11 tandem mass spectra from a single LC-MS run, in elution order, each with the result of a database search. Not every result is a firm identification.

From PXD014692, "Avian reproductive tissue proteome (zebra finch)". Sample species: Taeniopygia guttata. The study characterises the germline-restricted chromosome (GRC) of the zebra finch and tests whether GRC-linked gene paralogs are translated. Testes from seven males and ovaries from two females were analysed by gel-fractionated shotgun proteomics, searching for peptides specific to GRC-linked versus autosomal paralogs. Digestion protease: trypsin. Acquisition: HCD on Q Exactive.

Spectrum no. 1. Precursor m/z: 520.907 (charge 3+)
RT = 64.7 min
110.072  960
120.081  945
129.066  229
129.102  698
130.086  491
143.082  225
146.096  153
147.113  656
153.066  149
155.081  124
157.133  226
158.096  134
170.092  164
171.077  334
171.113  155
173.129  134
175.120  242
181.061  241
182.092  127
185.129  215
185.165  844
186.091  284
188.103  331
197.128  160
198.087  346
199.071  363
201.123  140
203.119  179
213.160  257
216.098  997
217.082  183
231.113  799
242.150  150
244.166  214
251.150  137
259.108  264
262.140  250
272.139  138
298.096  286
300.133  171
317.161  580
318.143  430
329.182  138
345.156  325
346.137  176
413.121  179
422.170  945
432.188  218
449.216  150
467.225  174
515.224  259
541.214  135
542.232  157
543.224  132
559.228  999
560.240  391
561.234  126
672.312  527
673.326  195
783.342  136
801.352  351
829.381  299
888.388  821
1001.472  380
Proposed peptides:
1) NTFS(-18.01)QLSELHC(+57.02)DK (strong, 85%)
2) none of these (very weak, 15%)
Theoretical neutral mass: 1559.7038 Da
Bond coverage: 10 of 12
Residues the ladder does not order: N1-T2, F3-S4
Fragment matches: immonium H 110.07, immonium F 120.08, y1-H2O+ 129.10, y1-NH3+ 130.09, y1+ 147.11, int(LS-CO) 173.13, a2+ 188.10, b2-H2O+ 198.09, b2-NH3+ 199.07, int(LS) 201.12, b2+ 216.10, int(SE) 217.08, int(QL) 242.15, int(LH) 251.15, y2+ 262.14, int(HC(+57.02)) 298.10, int(TFS(-18.01)-H2O) 300.13, int(TFS(-18.01)) 318.14, int(QLS) 329.18, b3-H2O+ 345.16, b3-NH3+ 346.14, int(HC(+57.02)D) 413.12, y3+ 422.17, b4+ 432.19, int(SELH) 467.23, y4-H2O+ 541.21, b5-H2O+ 542.23, b5-NH3+ 543.22, y4+ 559.23, b5+ 560.24, y5+ 672.31, b6+ 673.33, y6-H2O+ 783.34, y6+ 801.35, y7+ 888.39, y8+ 1001.47

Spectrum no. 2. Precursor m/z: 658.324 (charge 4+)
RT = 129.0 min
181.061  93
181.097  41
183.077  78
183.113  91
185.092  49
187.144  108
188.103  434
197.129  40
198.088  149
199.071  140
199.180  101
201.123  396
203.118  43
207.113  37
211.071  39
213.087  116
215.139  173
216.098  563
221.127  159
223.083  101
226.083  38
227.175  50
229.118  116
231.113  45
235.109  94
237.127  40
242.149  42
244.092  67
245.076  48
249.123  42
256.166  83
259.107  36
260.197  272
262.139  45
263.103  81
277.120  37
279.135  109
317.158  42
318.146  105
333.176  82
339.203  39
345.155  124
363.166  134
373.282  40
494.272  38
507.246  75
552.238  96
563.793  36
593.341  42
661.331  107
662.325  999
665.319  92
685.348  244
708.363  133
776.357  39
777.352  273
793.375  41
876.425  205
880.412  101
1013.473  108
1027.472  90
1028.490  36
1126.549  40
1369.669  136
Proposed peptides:
1) C(+57.02)FAQLSKLHC(+57.02)EKLHVDPENFR isolated at M+2 (moderate, 65%)
2) C(+57.02)FAQ(+0.98)LSKLHC(+57.02)EKLHVDPENFR isolated at M+1 (very weak, 20%)
The extra dalton could be deamidation or an isotope peak.
Fragment matches (first sequence): y8++ 507.25, y9++ 563.79, y5+ 662.33, y6+ 777.35, y7+ 876.43, y8+ 1013.47, y9+ 1126.55

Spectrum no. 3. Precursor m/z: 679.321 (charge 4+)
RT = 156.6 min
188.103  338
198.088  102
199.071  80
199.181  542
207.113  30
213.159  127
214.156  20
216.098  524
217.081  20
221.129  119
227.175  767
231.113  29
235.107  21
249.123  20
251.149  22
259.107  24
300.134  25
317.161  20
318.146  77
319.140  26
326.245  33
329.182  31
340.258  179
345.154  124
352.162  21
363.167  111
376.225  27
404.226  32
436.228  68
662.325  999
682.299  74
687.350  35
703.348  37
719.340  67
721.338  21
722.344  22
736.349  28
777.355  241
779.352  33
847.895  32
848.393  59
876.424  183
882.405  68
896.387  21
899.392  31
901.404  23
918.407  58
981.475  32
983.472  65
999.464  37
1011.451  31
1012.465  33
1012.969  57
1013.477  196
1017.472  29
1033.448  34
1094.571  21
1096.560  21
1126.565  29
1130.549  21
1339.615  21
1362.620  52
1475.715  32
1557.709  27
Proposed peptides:
1) NTFSQLSELHC(+57.02)DK(+27.99)LHVDPENFR (strong, 85%)
2) none of these (very weak, 15%)
Theoretical neutral mass: 2713.2555 Da
Bond coverage: 11 of 21
Residues the ladder does not order: N1-T2, S4-L6, S7-L9, C11-K13, P18-E19, N20-R22
Fragment matches: a2+ 188.10, b2-H2O+ 198.09, b2-NH3+ 199.07, int(FS-CO) 207.11, b2+ 216.10, int(SE) 217.08, int(TF-CO) 221.13, int(TF-H2O) 231.11, int(FS) 235.11, int(TF) 249.12, int(LH) 251.15, int(SQL) 329.18, b3-H2O+ 345.15, int(HVD) 352.16, b3+ 363.17, y3+ 436.23, y5+ 662.33, y6+ 777.36, y12++ 779.35, y13++ 847.90, y13++ isotope 848.39, y7+ 876.42, y16++ 1012.47, y16++ isotope 1012.97, y8+ 1013.48, y9+ 1126.57, y12+ 1557.71

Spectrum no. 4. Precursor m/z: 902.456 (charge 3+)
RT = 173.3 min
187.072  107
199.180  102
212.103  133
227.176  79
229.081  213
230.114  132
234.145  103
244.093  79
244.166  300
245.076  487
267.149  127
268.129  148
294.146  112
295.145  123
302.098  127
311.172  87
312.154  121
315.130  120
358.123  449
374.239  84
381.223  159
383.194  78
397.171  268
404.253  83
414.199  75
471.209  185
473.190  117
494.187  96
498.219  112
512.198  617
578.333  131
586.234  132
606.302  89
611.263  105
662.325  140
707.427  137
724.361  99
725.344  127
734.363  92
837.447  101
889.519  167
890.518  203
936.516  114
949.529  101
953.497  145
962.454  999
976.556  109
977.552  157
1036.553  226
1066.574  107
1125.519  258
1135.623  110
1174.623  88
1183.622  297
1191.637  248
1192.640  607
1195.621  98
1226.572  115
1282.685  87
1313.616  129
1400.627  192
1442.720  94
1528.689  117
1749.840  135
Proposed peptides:
1) QTVADQVLVGSYC(+57.02)VFSNQGGIVHPK isolated at M+2 (strong, 90%)
Theoretical neutral mass: 2702.3486 Da
Bond coverage: 9 of 24
From protein: Eukaryotic translation initiation factor 6 (EIF6, H0YZL0)
Location: 232-256
Organism: Taeniopygia guttata
Residues the ladder does not order: Q1-T2, V3-V9, G10-Y12, N17-V22, P24-K25
Fragment matches: b2-H2O+ 212.10, b2+ 230.11, y2+ 244.17, b3-H2O+ 311.17, b3-NH3+ 312.15, int(ADQ) 315.13, y3+ 381.22, b4-NH3+ 383.19, int(VADQ) 414.20, b5-NH3+ 498.22, b7-H2O+ 724.36, b7-NH3+ 725.34, b8-H2O+ 837.45, b9-H2O+ 936.52, y9+ 949.53, y10+ 1036.55, y11+ 1183.62, y12+ 1282.69, y13+ 1442.72, y16+ 1749.84

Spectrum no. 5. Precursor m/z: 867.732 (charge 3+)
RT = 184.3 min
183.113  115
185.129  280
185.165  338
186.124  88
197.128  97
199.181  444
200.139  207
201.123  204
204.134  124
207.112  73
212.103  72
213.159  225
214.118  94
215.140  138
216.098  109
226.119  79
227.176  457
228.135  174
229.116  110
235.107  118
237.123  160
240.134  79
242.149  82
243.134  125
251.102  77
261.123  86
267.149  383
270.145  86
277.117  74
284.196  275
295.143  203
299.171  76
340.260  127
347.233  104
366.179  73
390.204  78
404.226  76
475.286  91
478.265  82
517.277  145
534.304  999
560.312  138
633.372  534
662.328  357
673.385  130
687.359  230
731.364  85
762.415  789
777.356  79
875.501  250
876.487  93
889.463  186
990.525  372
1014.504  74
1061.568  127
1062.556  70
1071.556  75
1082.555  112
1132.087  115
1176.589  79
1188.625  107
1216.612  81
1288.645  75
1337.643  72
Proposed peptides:
1) ALVFELC(+57.02)C(+57.02)NDDSDADIEVPYVR isolated at M+1 (strong, 95%)
Theoretical neutral mass: 2599.1571 Da
Bond coverage: 10 of 21
From protein: E1 ubiquitin-activating enzyme (UBA1, A0A674H8E1)
Location: 934-955
Organism: Taeniopygia guttata
Residues the ladder does not order: A1-L2, F4-E5, L6-S12, P19-R22
Fragment matches: b2+ 185.13, b3+ 284.20, int(FEL) 390.20, y4-NH3+ 517.28, y4+ 534.30, b5+ 560.31, y5+ 633.37, y6+ 762.42, y7+ 875.50, y8+ 990.53, y9+ 1061.57, y10+ 1176.59

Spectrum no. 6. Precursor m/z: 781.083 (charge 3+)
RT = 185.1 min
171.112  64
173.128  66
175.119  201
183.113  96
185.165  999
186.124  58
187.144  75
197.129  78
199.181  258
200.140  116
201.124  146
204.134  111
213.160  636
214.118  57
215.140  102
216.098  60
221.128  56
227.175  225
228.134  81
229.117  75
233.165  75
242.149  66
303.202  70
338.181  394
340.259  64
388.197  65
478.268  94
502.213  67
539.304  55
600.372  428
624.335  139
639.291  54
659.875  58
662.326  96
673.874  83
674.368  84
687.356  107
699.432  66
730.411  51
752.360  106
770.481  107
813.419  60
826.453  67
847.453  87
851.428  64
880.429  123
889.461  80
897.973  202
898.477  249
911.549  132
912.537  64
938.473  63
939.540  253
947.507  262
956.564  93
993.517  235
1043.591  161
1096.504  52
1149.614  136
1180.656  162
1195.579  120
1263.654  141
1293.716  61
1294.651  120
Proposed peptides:
1) RPWVLSSLHNGVIQLWDYR isolated at M+2 (very strong, 99%)
Theoretical neutral mass: 2338.2335 Da
Bond coverage: 12 of 18
From protein: Coatomer subunit alpha (COPA, A0A674GRQ2)
Location: 168-186
Organism: Taeniopygia guttata
Residues the ladder does not order: R1-V4, L5-S7, W16-D17
Fragment matches: y1+ 175.12, y2+ 338.18, b4+ 539.30, b11++ 624.34, y4+ 639.29, b12++ 673.87, b13++ 730.41, y5+ 752.36, b7+ 826.45, y6+ 880.43, a8+ 911.55, b8+ 939.54, y7+ 993.52, y9+ 1149.61, y10+ 1263.65

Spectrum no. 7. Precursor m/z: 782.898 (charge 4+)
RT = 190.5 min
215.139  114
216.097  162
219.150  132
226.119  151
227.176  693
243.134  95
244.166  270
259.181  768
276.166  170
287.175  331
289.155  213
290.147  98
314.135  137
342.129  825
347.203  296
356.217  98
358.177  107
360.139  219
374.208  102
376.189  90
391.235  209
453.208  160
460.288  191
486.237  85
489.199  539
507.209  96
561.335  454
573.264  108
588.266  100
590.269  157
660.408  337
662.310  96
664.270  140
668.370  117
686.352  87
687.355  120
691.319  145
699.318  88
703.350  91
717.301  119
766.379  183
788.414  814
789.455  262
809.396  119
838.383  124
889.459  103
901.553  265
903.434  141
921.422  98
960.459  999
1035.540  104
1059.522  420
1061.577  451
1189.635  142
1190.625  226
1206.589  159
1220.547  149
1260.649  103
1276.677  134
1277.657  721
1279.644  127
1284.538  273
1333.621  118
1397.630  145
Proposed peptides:
1) LLEMNLIHAPQVADAILGNQM(+15.99)FTHYDR isolated at M+2 (strong, 85%)
2) none of these (very weak, 15%)
Theoretical neutral mass: 3125.5427 Da
Bond coverage: 9 of 26
From protein: Clathrin heavy chain (CLTCL1, A0A674GN64)
Location: 584-610
Organism: Taeniopygia guttata
Residues the ladder does not order: M4-I16, G18-M21, D26-R27
Fragment matches: b2+ 227.18, y2+ 290.15, b3+ 356.22, y3+ 453.21, y4+ 590.27, y5+ 691.32, y11++ 699.32, y6+ 838.38, y7-CH4SO+ 921.42, y10-CH4SO+ 1220.55, b23-NH3++ 1260.65, y10+ 1284.54, y11+ 1397.63

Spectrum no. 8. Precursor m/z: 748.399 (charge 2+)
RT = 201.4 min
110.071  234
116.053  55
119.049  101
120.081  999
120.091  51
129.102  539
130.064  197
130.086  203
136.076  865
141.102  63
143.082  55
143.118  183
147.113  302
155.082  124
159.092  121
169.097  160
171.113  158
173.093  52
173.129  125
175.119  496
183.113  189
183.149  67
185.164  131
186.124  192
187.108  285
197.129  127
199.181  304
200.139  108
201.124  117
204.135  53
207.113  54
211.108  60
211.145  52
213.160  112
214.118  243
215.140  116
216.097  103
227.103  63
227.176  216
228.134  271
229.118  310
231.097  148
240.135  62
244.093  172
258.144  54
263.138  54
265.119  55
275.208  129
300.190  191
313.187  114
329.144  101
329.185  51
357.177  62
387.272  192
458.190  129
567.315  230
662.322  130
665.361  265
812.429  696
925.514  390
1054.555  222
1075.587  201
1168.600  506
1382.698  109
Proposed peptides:
1) INVNEIFYDLVR isolated at M+1 (weak, 50%)
2) IN(+0.98)VNEIFYDLVR (very weak, 35%)
The extra dalton could be deamidation or an isotope peak.
Fragment matches (first sequence): immonium F 120.08, immonium Y 136.08, y1+ 175.12, int(LV-CO) 185.16, int(NV-CO) 186.12, a2+ 200.14, int(DL-CO) 201.12, b2-NH3+ 211.11, int(LV) 213.16, int(NV) 214.12, int(NE-CO) 216.10, b2+ 228.13, int(DL) 229.12, int(NE) 244.09, int(NEI) 357.18, y3+ 387.27, y5+ 665.36, y6+ 812.43, y7+ 925.51, y8+ 1054.56, y9+ 1168.60

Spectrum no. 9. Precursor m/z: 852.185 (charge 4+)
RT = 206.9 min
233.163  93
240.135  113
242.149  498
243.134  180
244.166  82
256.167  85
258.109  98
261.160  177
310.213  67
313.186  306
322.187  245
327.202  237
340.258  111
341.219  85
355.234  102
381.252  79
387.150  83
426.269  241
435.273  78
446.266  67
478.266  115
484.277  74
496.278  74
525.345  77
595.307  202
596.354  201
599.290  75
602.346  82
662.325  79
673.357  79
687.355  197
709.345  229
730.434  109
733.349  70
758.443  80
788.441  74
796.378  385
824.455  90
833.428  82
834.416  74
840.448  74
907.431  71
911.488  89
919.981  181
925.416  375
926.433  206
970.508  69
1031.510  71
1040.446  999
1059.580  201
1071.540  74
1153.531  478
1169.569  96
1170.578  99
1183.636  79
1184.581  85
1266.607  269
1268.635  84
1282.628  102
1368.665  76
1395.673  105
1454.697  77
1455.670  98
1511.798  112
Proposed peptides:
1) QKLETQLTENNIVQEELQLLDESNC(+57.02)IFR isolated at M+1 (weak, 60%)
2) QKLETQLTEN(+0.98)NIVQEELQLLDESNC(+57.02)IFR (very weak, 15%)
3) QKLETQLTENNIVQEELQ(+0.98)LLDESNC(+57.02)IFR (very weak, 5%)
4) none of these (very weak, 20%)
The extra dalton could be deamidation or an isotope peak.
Fragment matches (first sequence): b2-NH3+ 240.14, y2+ 322.19, int(NIV) 327.20, int(IVQ) 341.22, int(LQL) 355.23, int(QEE) 387.15, y3+ 435.27, int(ELQL) 484.28, y4+ 595.31, y5+ 709.35, y6+ 796.38, b7-NH3+ 824.46, y7+ 925.42, y8+ 1040.45, y9+ 1153.53, y10+ 1266.61, y21++ 1282.63, b13+ 1511.80

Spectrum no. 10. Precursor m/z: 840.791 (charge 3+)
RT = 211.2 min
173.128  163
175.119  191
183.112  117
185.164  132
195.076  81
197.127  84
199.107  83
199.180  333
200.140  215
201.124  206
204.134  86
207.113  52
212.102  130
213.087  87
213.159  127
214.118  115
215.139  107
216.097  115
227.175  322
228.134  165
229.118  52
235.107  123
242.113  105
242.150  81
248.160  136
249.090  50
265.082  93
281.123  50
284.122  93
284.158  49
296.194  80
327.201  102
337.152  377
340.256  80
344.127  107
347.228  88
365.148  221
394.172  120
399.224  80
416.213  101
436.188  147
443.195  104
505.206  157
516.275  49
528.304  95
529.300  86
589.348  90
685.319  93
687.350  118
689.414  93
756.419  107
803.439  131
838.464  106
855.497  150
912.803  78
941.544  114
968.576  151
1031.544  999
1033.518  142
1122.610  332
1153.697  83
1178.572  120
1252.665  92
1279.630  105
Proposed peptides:
1) LSTNIQVVLLSATM(+15.99)PMDVLEVTK isolated at M+2 (very strong, 99%)
Theoretical neutral mass: 2517.3434 Da
Bond coverage: 13 of 22
From protein: RNA helicase (EIF4A2, H0ZJM5)
Location: 205-227
Organism: Taeniopygia guttata
Residues the ladder does not order: L1-S2, T3-N4, Q6-V7, L10-A12, P15-M16, D17-V18, L19-E20, T22-K23
Fragment matches: a2+ 173.13, b2-H2O+ 183.11, b2+ 201.12, y2+ 248.16, b3-H2O+ 284.16, int(QVV) 327.20, int(PMD) 344.13, y3+ 347.23, b4+ 416.21, int(PMDV) 443.20, y9++ 516.28, b5+ 529.30, y5+ 589.35, int(PMDVLE) 685.32, b7+ 756.42, y7+ 803.44, b8-NH3+ 838.46, b8+ 855.50, b9+ 968.58, y9+ 1031.54, y10+ 1178.57, y11+ 1279.63

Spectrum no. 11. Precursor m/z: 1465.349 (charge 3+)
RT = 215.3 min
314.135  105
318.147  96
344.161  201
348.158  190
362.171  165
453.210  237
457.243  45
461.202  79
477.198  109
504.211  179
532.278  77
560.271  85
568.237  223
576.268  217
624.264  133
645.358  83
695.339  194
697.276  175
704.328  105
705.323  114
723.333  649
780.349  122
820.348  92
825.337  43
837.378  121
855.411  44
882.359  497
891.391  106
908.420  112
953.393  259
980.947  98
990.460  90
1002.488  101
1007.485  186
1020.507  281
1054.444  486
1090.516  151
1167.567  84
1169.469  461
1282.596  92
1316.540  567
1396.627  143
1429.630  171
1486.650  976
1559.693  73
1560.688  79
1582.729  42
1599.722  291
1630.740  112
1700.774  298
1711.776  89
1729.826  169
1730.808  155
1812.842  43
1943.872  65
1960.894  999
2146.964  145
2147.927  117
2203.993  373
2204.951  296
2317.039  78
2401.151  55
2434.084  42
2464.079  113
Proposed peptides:
1) FPSEYVPTVFDNYAVTVM(+15.99)IGGEPYTLGLFDTAGQEDYDR isolated at M+1 (very strong, 99%)
Theoretical neutral mass: 4392.0097 Da
Bond coverage: 28 of 38
From protein: Cell division control protein 42 homolog (CDC42, A0A674HP54)
Location: 28-66
Organism: Taeniopygia guttata
Residues the ladder does not order: F1-E4, P7-V9, T16-V17, G21-E22, P23-Y24, Y37-R39
Fragment matches: int(PSE) 314.14, int(M(+15.99)IG) 318.15, int(TVM(+15.99)) 348.16, int(VFD) 362.17, y3+ 453.21, b4+ 461.20, y8++ 477.20, int(PYTLG) 532.28, int(PTVFD) 560.27, y4+ 568.24, int(PSEYV) 576.27, b5+ 624.26, int(PYTLGL) 645.36, a6+ 695.34, y5+ 697.28, b6-H2O+ 705.32, b6+ 723.33, y6+ 825.34, y7+ 882.36, y8+ 953.39, y17++ 980.95, b9-H2O+ 1002.49, b9+ 1020.51, y9+ 1054.44, b10+ 1167.57, y10+ 1169.47, b11+ 1282.60, y11+ 1316.54, b12+ 1396.63, y12+ 1429.63, y13+ 1486.65, b13+ 1559.69, b13+ isotope 1560.69, y14+ 1599.72, b14+ 1630.74, y15+ 1700.77, b15-H2O+ 1711.78, b15+ 1729.83, b16-H2O+ 1812.84, y17-NH3+ 1943.87, y17+ 1960.89, y19+ 2146.96, y20+ 2203.99, y21+ 2317.04, y22+ 2464.08